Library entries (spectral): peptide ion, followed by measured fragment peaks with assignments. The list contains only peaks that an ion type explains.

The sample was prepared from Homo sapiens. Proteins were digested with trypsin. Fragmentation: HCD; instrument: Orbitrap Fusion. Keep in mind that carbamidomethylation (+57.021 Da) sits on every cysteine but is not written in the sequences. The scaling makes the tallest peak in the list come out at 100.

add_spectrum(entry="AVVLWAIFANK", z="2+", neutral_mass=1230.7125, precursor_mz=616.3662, mz=np.array([86.097, 120.081, 129.103, 130.087, 143.119, 147.114, 159.092, 171.114, 185.130, 185.166, 191.119, 213.161, 219.115, 244.133, 258.124, 261.158, 270.182, 272.176, 300.172, 315.168, 332.196, 355.273, 371.209, 383.266, 416.723, 470.278, 479.264, 518.281, 569.353, 592.348, 640.385, 663.384, 832.442, 849.465, 962.552, 1061.626]), I=np.array([100.0, 24.1, 15.2, 6.6, 50.2, 9.6, 13.3, 74.0, 3.8, 18.4, 5.3, 10.6, 8.9, 5.7, 6.2, 19.5, 63.4, 4.6, 5.3, 2.8, 21.9, 4.0, 15.8, 7.2, 6.0, 6.7, 34.0, 4.5, 3.1, 18.8, 2.8, 38.4, 2.8, 61.1, 26.0, 16.5]), label=["immonium L/I", "immonium F", "y(1)-18", "y(1)-17", "a(2)", "y(1)", "immonium W", "b(2)", "int. AI", "int. VL-28", "int. FA-28", "int. VL", "int. FA", "y(2)-17", "int. WA", "y(2)", "b(3)", "int. LW-28", "int. LW", "y(3)-17", "y(3)", "a(4)", "int. LWA", "b(4)", "y(7)-17^2", "int. VLWA", "y(4)", "int. WAIF", "b(5)", "y(5)", "b(6)", "y(6)", "y(7)-17", "y(7)", "y(8)", "y(9)"])
Certainty: 0.99